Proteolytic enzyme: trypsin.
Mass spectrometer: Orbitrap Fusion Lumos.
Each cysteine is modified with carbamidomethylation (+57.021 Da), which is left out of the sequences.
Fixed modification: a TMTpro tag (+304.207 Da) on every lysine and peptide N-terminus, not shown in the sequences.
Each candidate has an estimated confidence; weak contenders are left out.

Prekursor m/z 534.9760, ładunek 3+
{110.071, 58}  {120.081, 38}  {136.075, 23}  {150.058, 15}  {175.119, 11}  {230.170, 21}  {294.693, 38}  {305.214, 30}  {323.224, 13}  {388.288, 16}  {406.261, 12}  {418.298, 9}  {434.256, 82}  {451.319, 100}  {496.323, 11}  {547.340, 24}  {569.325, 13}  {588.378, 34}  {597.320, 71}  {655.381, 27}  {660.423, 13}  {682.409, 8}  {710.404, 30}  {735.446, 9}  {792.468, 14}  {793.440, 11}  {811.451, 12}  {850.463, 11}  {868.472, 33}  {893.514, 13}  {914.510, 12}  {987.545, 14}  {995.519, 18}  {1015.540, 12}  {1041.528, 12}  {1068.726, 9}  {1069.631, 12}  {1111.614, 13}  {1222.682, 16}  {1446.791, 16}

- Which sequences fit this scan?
  EYLTGFHK (99%)

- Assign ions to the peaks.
  * 451.32 = y1
* 588.38 = y2
* 294.69 = y2(2+)
* 735.45 = y3
* 792.47 = y4
* 893.51 = y5
* 434.26 = b1
* 597.32 = b2
* 710.40 = b3
* 811.45 = b4
* 868.47 = b5
* 1015.54 = b6
* 793.44 = b4-H2O
* 850.46 = b5-H2O
* 406.26 = a1
* 569.33 = a2
* 682.41 = a3
* 987.55 = a6
* 110.07 = imm. H
* 120.08 = imm. F
* 136.08 = imm. Y
* 305.21 = tag ion

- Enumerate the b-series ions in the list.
  b1, b2, b3, b4, b5 and b6.

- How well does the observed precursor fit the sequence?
  Using the theoretical m/z of 534.9760, one obtains an error of -0.1 ppm.

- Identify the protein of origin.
  Nucleolar protein 12 (Nol12, Q8BG17), residues 30 to 37.

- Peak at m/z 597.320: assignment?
  Ion b2 is the peak at m/z 597.320: the first 2 residues (EY), charge 1+.